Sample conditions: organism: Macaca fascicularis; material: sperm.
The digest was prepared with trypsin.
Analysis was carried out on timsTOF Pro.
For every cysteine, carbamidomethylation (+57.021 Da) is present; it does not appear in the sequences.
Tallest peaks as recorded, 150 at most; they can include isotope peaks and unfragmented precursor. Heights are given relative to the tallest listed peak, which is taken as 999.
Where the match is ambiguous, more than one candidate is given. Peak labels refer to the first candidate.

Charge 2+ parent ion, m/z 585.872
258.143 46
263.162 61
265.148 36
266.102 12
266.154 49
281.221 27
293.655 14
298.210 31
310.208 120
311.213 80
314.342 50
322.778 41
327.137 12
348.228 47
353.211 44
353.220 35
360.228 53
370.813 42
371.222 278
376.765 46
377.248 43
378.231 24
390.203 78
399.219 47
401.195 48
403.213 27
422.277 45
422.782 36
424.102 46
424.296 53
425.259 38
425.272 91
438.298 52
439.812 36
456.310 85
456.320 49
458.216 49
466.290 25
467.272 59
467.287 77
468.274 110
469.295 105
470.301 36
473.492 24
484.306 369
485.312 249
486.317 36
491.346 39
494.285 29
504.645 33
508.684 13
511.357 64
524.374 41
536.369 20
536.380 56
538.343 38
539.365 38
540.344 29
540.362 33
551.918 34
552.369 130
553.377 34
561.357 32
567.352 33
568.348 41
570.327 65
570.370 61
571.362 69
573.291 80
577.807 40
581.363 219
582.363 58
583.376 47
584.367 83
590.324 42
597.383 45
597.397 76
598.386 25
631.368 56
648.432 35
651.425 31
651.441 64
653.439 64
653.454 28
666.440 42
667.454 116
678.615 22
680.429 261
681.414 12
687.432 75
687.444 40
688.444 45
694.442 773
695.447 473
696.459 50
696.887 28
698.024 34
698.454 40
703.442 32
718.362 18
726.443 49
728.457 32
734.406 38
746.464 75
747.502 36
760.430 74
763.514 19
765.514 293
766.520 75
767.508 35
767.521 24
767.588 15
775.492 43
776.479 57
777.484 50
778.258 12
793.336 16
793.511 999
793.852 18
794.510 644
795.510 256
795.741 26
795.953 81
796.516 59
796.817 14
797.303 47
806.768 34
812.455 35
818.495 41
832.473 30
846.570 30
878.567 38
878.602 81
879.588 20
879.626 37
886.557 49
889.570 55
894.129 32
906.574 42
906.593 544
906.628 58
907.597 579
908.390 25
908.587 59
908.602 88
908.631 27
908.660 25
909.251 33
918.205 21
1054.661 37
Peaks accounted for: 265.148 y2 +FV, 378.231 y3 +L, 687.444 y6 +PLV, 258.143 b2 +KE, 371.222 b3 +L, 484.306 b4 +I, 581.363 b5 +P, 694.442 b6 +L, 793.511 b7 +V, 906.593 b8 +L, 360.228 y3-18, 353.220 b3-18, 466.290 b4-18, 467.287 b4-17, 775.492 b7-18, 776.479 b7-17, 889.570 b8-17, 765.514 a7, 878.602 a8, 310.208 internal PLV, 485.312 b4 13C, 486.317 b4 13C2, 582.363 b5 13C, 695.447 b6 13C, 766.520 a7 13C, 767.521 a7 13C2, 777.484 b7-17 13C, 794.510 b7 13C, 795.510 b7 13C2, 796.516 b7 13C3, 907.597 b8 13C, 908.602 b8 13C2
Shortlist: {"KELIPLVLFV": "near certain, 99%"}
Modified residues: none
Formula: C59H99N11O13
Theoretical neutral mass: 1169.7424 Da
Bonds covered: 7 of 9
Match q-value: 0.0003
Residues whose order the peaks leave open: K1-E2, F9-V10